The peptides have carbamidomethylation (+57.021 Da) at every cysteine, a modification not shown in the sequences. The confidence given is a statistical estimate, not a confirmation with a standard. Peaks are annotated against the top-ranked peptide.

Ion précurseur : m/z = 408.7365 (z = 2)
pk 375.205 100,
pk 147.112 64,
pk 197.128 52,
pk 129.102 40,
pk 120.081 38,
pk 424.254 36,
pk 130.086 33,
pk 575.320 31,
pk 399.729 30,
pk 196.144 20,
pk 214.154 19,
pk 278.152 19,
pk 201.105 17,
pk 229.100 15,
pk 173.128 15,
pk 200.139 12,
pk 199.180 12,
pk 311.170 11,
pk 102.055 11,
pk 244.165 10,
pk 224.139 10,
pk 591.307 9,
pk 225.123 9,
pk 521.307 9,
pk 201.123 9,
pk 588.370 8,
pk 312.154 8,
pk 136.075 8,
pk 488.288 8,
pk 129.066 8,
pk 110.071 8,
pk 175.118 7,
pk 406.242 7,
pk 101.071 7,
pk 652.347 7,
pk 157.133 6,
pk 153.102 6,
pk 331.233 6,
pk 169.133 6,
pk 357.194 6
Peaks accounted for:
* 375.21 = y3
* 147.11 = y1
* 129.10 = y1-H2O
* 424.25 = b4-H2O
* 130.09 = y1-NH3
* 575.32 = y5
* 399.73 = precursor-H2O(2+)
* 214.15 = a2
* 278.15 = y2
* 201.11 = int PM-CO
* 229.10 = int PM
* 173.13 = int LS-CO
* 311.17 = b3-H2O
* 224.14 = b2-H2O
* 225.12 = b2-NH3
* 521.31 = b5-H2O
* 201.12 = int LS
* 312.15 = b3-NH3
* 488.29 = y4
* 101.07 = a1
* 652.35 = b6-H2O
* 357.19 = y3-H2O
ID: QLSLPMK
Assignment confidence: high
Chemical formula: C36H65N9O10S; Monoisotopic mass: 815.4575 Da; Mass error: +1.1 ppm; Intensity explained: 68%; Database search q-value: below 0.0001; From protein: Vitellogenin-1-like isoform X1 (LOC116292966, A0A6P8HU09); Protein positions: 1261-1267; Measured neutral mass: 815.458 Da; Residues the ladder does not order: Q1-L2

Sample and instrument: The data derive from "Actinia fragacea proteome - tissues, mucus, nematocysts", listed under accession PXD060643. Species: Actinia fragacea. The sample: material: nematocysts; extract: SDT buffer protein extract, trypsin digest. Digestion: trypsin. Data were collected on Q Exactive HF.